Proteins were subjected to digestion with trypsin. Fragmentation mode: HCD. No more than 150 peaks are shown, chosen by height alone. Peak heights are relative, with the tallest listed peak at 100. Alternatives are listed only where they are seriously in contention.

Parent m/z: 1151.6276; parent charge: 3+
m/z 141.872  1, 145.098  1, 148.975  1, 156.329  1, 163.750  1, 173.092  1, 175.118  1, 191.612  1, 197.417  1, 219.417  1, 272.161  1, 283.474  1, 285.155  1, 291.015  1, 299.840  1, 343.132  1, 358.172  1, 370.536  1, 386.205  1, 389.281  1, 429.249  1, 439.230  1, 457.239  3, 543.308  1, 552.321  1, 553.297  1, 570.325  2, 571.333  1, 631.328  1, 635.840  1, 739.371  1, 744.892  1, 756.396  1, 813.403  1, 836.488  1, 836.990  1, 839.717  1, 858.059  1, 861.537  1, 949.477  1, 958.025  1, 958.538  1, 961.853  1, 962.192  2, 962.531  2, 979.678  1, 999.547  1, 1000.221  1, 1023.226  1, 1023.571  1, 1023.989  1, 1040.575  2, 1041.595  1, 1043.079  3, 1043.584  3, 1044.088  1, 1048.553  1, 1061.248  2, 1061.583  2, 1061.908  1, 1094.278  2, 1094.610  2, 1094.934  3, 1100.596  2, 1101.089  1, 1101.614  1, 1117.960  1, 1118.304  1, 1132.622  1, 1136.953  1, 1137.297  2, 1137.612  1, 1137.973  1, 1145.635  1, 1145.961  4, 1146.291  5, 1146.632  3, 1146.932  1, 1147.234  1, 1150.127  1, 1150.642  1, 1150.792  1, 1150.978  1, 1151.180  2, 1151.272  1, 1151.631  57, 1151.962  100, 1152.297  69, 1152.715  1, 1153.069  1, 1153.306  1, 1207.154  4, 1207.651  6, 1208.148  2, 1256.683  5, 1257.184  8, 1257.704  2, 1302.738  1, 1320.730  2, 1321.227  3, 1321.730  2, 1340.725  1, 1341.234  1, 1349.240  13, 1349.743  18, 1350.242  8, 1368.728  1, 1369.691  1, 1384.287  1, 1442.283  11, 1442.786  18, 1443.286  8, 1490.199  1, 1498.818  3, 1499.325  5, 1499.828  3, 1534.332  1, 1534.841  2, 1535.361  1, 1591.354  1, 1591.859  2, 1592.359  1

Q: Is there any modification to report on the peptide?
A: Modifications to report: none.

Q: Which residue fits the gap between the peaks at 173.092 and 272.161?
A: The gap amounts to 99.069; the matching residue is valine (V) at residue mass 99.068.

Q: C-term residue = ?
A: Arginine, i.e. R.

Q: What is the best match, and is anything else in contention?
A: TAVNALWGKVNVDAVGGEALGRLLVVYPWTQR, 99%

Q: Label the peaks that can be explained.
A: 1151.962 [precursor^3 isotope]; 1152.297 [precursor^3 2nd isotope]; 1151.631 [precursor^3]; 1349.743 [y25^2 isotope]; 1442.786 [y26^2 isotope]; 1349.240 [y25^2]; 1442.283 [y26^2]; 1443.286 [y26^2 2nd isotope]; 1257.184 [y23^2 isotope]; 1350.242 [y25^2 2nd isotope]; 1207.651 [y22^2 isotope]; 1256.683 [y23^2]; 1499.325 [y27^2 isotope]; 1146.291 [precursor-17^3 isotope]; 1207.154 [y22^2]; 1145.961 [precursor-17^3]; 1043.584 [y19^2 isotope]; 457.239 [b5]; 1498.818 [y27^2]; 1146.632 [precursor-17^3 2nd isotope]; 1043.079 [y19^2]; 1499.828 [y27^2 2nd isotope]; 1321.227 [y24^2 isotope]; 570.325 [b6]; 1320.730 [y24^2]; 1534.841 [y28^2 isotope]; 1257.704 [y10-17]; 1591.859 [y29^2 isotope]; 1061.248 [y29^3]; 1061.583 [y29^3 isotope]; 1321.730 [y24^2 2nd isotope]; 1208.148 [y22^2 2nd isotope]; 1100.596 [y20^2]; 1040.575 [b10]; 1137.612 [b11-17]; 1044.088 [y19^2 2nd isotope]; 1592.359 [y29^2 2nd isotope]; 173.092 [b2]; 1534.332 [y28^2]; 1145.635 [precursor-18^3]; 958.025 [y17^2]; 1101.089 [y20^2 isotope]; 552.321 [b6-18]; 756.396 [b7]; 1591.354 [y29^2]; 949.477 [y7]; 553.297 [b6-17]; 272.161 [b3]; 1340.725 [y25-17^2]; 439.230 [b5-18]; 386.205 [b4]; 1368.728 [b13]; 1341.234 [y25-17^2 isotope]; 175.118 [y1]; 836.990 [y14^2 isotope]; 836.488 [y14^2]; 285.155 [int. AVN]; 739.371 [b7-17]; 145.098 [a2]; 1048.553 [y8]